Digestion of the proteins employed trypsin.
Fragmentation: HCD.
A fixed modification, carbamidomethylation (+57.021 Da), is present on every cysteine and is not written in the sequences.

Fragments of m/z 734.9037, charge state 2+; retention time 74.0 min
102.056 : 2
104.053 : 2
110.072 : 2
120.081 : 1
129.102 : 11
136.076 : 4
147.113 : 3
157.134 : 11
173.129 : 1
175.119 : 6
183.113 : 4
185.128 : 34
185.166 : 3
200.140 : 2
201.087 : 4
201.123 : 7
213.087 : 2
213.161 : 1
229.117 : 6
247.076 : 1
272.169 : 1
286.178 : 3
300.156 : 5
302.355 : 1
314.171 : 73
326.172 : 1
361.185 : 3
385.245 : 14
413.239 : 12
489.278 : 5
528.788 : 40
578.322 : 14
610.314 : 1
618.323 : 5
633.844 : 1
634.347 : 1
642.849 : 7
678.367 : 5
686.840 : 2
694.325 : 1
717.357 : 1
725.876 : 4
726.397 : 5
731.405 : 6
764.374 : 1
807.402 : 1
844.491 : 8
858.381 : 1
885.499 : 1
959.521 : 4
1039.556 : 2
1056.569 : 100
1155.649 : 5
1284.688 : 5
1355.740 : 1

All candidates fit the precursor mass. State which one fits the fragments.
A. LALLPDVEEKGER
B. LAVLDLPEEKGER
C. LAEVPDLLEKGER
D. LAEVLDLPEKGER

It's C: LAEVPDLLEKGER.

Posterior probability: 0.99
Fragment assignments: 102.056 is imm(E) | 157.134 is a2 | 175.119 is y1 | 185.128 is b2 | 201.087 is int(AE) | 201.123 is int(EV-CO) | 213.087 is int(PD) | 229.117 is int(EV) | 286.178 is a3 | 300.156 is int(AEV) | 314.171 is b3 | 326.172 is int(EVP) | 361.185 is y3 | 385.245 is a4 | 413.239 is b4 | 489.278 is y4 | 528.788 is y9^2+ | 578.322 is y10^2+ | 618.323 is y5 | 633.844 is y11-H2O^2+ | 634.347 is y11-H2O^2+ M+1 | 642.849 is y11^2+ | 678.367 is y12^2+ | 726.397 is parent-NH3^2+ | 731.405 is y6 | 844.491 is y7 | 959.521 is y8 | 1039.556 is y9-NH3 | 1056.569 is y9 | 1155.649 is y10 | 1284.688 is y11 | 1355.740 is y12